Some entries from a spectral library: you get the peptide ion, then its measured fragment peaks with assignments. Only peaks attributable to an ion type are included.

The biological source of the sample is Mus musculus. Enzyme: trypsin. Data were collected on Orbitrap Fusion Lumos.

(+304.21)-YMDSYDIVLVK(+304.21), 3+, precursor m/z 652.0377
104.053 ... 3 "imm(M)"
136.076 ... 40 "imm(Y)"
185.166 ... 9 "IV-CO internal"
201.124 ... 5 "DI-CO internal"
203.068 ... 1 "DS internal"
213.161 ... 5 "IV internal"
223.109 ... 4 "SY-CO internal"
229.120 ... 2 "DI internal"
251.104 ... 2 "SY internal"
279.098 ... 10 "YD internal"
305.216 ... 7 "tag ion"
366.131 ... 5 "DSY internal"
440.285 ... 3 "a1"
451.322 ... 60 "y1"
468.280 ... 17 "b1"
481.160 ... 2 "DSYD internal"
550.391 ... 48 "y2"
599.321 ... 13 "b2"
663.475 ... 24 "y3"
714.348 ... 34 "b3"
762.545 ... 6 "y4"
773.387 ... 2 "a4"
783.369 ... 15 "b4-H2O"
801.380 ... 40 "b4"
936.451 ... 2 "a5"
946.439 ... 2 "b5-H2O"
964.442 ... 4 "b5"
1061.455 ... 2 "b6-H2O"
1079.472 ... 100 "b6"
1164.563 ... 2 "a7"
1192.553 ... 11 "b7"
1291.624 ... 2 "b8"
Reliability: 99%

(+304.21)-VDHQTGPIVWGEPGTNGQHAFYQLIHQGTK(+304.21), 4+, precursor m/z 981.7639
101.072 ... 16 "imm(Q)"
110.072 ... 76 "imm(H)"
155.083 ... 13 "GP internal"
159.093 ... 15 "imm(W)"
183.150 ... 29 "PI-CO internal"
211.145 ... 12 "PI internal"
256.131 ... 14 "TGP internal"
266.126 ... 16 "HQ internal"
305.216 ... 15 "tag ion"
392.720 ... 59 "b4++"
404.284 ... 22 "b1"
434.237 ... 19 "b5-H2O++"
437.760 ... 20 "y5++"
443.243 ... 34 "b5++"
451.322 ... 36 "y1"
462.749 ... 58 "b6-H2O++"
471.754 ... 90 "b6++"
511.773 ... 19 "b7-NH3++"
519.312 ... 65 "b2"
520.280 ... 74 "b7++"
552.372 ... 19 "y2"
568.317 ... 14 "b8-NH3++"
576.823 ... 100 "b8++"
609.392 ... 94 "y3"
626.359 ... 55 "b9++"
628.377 ... 17 "a3"
656.374 ... 74 "b3"
720.421 ... 35 "y4-NH3"
737.452 ... 57 "y4"
747.907 ... 15 "b11++"
748.409 ... 16 "b11++ M+1"
784.431 ... 54 "b4"
873.987 ... 12 "y12++"
874.507 ... 93 "y5"
885.471 ... 28 "b5"
942.499 ... 38 "b6"
966.534 ... 21 "y14++"
987.593 ... 20 "y6"
1100.679 ... 12 "y7"
1251.710 ... 15 "b9"
Reliability: 90%

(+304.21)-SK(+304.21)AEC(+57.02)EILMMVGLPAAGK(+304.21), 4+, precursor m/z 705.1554
102.056 ... 3 "imm(E)"
104.053 ... 13 "imm(M)"
141.103 ... 13 "PA-CO internal"
169.098 ... 14 "PA internal"
240.135 ... 5 "PAA internal"
263.090 ... 2 "MM internal"
288.139 ... 2 "MVG internal"
290.080 ... 1 "EC(+57.02) internal"
305.216 ... 5 "tag ion"
374.240 ... 15 "y5++"
412.780 ... 2 "b2++"
448.298 ... 3 "b3++"
451.322 ... 10 "y1"
508.344 ... 25 "y2"
512.821 ... 10 "b4++"
579.381 ... 27 "y3"
592.836 ... 7 "b5++"
650.419 ... 17 "y4"
657.357 ... 75 "b6++"
713.899 ... 90 "b7++"
747.471 ... 42 "y5"
761.433 ... 2 "b8-H2O++"
770.442 ... 100 "b8++"
835.963 ... 42 "b9++"
901.482 ... 9 "b10++"
917.579 ... 1 "y7"
951.021 ... 2 "b11++"
979.528 ... 2 "b12++"
Reliability: 99%